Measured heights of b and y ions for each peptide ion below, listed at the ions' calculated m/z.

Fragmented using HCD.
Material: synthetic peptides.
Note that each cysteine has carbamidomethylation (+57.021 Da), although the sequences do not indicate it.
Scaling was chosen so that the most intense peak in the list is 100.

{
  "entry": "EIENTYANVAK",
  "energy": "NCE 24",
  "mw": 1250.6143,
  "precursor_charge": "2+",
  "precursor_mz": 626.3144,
  "msms": [[147.1128,20,"y1"],[218.1499,45,"y2"],[243.1339,59,"b2"],[317.2183,14,"y3"],[372.1765,14,"b3"],[383.7083,3,"y7(2+)"],[431.2613,33,"y4"],[440.7298,5,"y8(2+)"],[486.2195,5,"b4"],[502.2984,81,"y5"],[505.2511,13,"y9(2+)"],[561.7931,6,"y10(2+)"],[587.2672,10,"b5"],[665.3617,94,"y6"],[750.3304,1,"b6"],[766.4094,56,"y7"],[880.4523,71,"y8"],[1009.4949,100,"y9"],[1034.4789,2,"b9"]]
}

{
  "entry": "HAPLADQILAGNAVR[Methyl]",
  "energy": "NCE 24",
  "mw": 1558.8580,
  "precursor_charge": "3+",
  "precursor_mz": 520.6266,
  "msms": [[189.1346,4,"y1"],[209.1033,4,"b2"],[245.6423,2,"b5(2+)"],[288.2030,3,"y2"],[301.1745,3,"y6(2+)"],[303.1557,11,"b6(2+)"],[357.7165,16,"y7(2+)"],[359.2401,4,"y3"],[367.1850,22,"b7(2+)"],[414.2585,2,"y8(2+)"],[419.2401,7,"b4"],[423.7271,49,"b8(2+)"],[473.2831,10,"y4"],[480.2691,25,"b9(2+)"],[490.2773,13,"b5"],[515.7877,7,"b10(2+)"],[530.3045,87,"y5"],[601.3416,100,"y6"],[605.3042,10,"b6"],[636.8384,3,"b13(2+)"],[676.3882,2,"y13(2+)"],[714.4257,73,"y7"],[733.3628,94,"b7"],[827.5098,9,"y8"],[846.4468,68,"b8"],[959.5309,5,"b9"]]
}

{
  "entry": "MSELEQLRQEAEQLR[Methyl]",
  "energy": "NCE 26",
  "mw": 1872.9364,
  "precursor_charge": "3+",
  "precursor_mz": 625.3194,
  "msms": [[189.1346,1,"y1"],[219.0798,14,"b2"],[348.1224,10,"b3"],[430.2773,2,"y3"],[461.2065,3,"b4"],[494.2500,2,"b8(2+)"],[522.2833,11,"y8(2+)"],[559.3198,3,"y4"],[578.8253,10,"y9(2+)"],[590.2490,2,"b5"],[622.8006,2,"b10(2+)"],[630.3569,6,"y5"],[642.8546,21,"y10(2+)"],[658.3192,1,"b11(2+)"],[707.3759,48,"y11(2+)"],[718.3076,1,"b6"],[759.3995,2,"y6"],[763.9179,50,"y12(2+)"],[828.4392,70,"y13(2+)"],[831.3917,1,"b7"],[871.9552,100,"y14(2+)"],[887.4581,3,"y7"]]
}

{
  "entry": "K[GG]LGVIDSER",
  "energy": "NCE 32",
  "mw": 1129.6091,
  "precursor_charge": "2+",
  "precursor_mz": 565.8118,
  "msms": [[175.1190,6,"y1"],[356.2292,10,"b2"],[391.1936,12,"y3"],[413.2507,4,"b3"],[506.2205,8,"y4"],[512.3191,4,"b4"],[619.3046,20,"y5"],[625.4032,2,"b5"],[718.3730,7,"y6"],[775.3945,100,"y7"],[888.4785,25,"y8"]]
}

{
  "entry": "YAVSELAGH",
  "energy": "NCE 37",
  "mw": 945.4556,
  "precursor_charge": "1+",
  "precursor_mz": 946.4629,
  "msms": [[156.0768,100,"y1"],[213.0982,47,"y2"],[235.1077,41,"b2"],[284.1353,27,"y3"],[334.1761,9,"b3"],[397.2194,8,"y4"],[421.2082,4,"b4"],[526.2620,2,"y5"],[550.2507,4,"b5"],[613.2940,3,"y6"]]
}

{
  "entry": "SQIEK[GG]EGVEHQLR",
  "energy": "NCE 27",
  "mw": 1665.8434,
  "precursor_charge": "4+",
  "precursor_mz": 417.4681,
  "msms": [[175.1190,14,"y1"],[216.0979,100,"b2"],[277.1639,25,"y4(2+)"],[288.2030,14,"y2"],[329.1819,12,"b3"],[341.6852,14,"y5(2+)"],[391.2194,11,"y6(2+)"],[403.8827,9,"y9(3+)"],[416.2616,31,"y3"],[419.7301,93,"y7(2+)"],[446.8969,15,"y10(3+)"],[458.2245,11,"b4"],[484.2514,56,"y8(2+)"],[484.5916,55,"y11(3+)"],[553.3205,33,"y4"],[605.3204,47,"y9(2+)"],[669.8417,42,"y10(2+)"],[682.3631,34,"y5"],[838.4530,12,"y7"],[967.4955,10,"y8"]]
}

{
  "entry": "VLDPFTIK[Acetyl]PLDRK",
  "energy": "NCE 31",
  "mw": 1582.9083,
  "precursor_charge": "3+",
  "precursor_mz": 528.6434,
  "msms": [[213.1598,24,"b2"],[303.2139,12,"y2"],[314.6925,6,"y5(2+)"],[328.1867,11,"b3"],[399.7452,8,"y6(2+)"],[418.2408,4,"y3"],[456.2873,4,"y7(2+)"],[506.8111,19,"y8(2+)"],[531.3250,3,"y4"],[580.3453,14,"y9(2+)"],[628.3777,91,"y5"],[628.8717,100,"y10(2+)"],[673.3555,4,"b6"],[686.3852,42,"y11(2+)"],[742.9272,10,"y12(2+)"],[786.4396,1,"b7"],[798.4832,44,"y6"],[911.5673,29,"y7"],[1012.6149,39,"y8"],[1159.6833,11,"y9"]]
}

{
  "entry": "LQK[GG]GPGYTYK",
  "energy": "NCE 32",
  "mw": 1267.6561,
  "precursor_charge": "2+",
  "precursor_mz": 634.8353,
  "msms": [[147.1128,19,"y1"],[242.1499,28,"b2"],[310.1761,16,"y2"],[411.2238,17,"y3"],[484.2878,33,"b3"],[514.2640,13,"y8(2+)"],[574.2871,7,"y4"],[578.2933,11,"y9(2+)"],[631.3086,7,"y5"],[728.3614,40,"y6"],[785.3828,100,"y7"],[858.4468,3,"b7"],[959.4945,2,"b8"],[1027.5208,83,"y8"],[1155.5793,2,"y9"]]
}

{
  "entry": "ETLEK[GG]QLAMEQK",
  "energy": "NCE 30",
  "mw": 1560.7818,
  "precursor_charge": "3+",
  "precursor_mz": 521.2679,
  "msms": [[147.1128,9,"y1"],[231.0975,7,"b2"],[268.1309,3,"y4(2+)"],[275.1714,21,"y2"],[303.6494,2,"y5(2+)"],[344.1816,1,"b3"],[360.1915,1,"y6(2+)"],[404.2140,17,"y3"],[473.2242,2,"b4"],[535.2545,64,"y4"],[545.2897,13,"y8(2+)"],[606.2916,100,"y5"],[609.8110,4,"y9(2+)"],[666.3530,10,"y10(2+)"],[716.8768,3,"y11(2+)"],[719.3756,49,"y6"],[843.4207,3,"b6"],[847.4342,10,"y7"],[1089.5721,2,"y8"]]
}

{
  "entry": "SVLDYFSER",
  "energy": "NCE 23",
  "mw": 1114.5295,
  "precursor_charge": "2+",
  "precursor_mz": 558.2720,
  "msms": [[175.1190,1,"y1"],[187.1077,52,"b2"],[300.1918,12,"b3"],[304.1616,2,"y2"],[351.1663,1,"y5(2+)"],[391.1936,9,"y3"],[415.2187,8,"b4"],[465.2218,29,"y7(2+)"],[514.7560,2,"y8(2+)"],[538.2620,20,"y4"],[578.2820,3,"b5"],[701.3253,27,"y5"],[725.3505,1,"b6"],[816.3522,52,"y6"],[929.4363,100,"y7"]]
}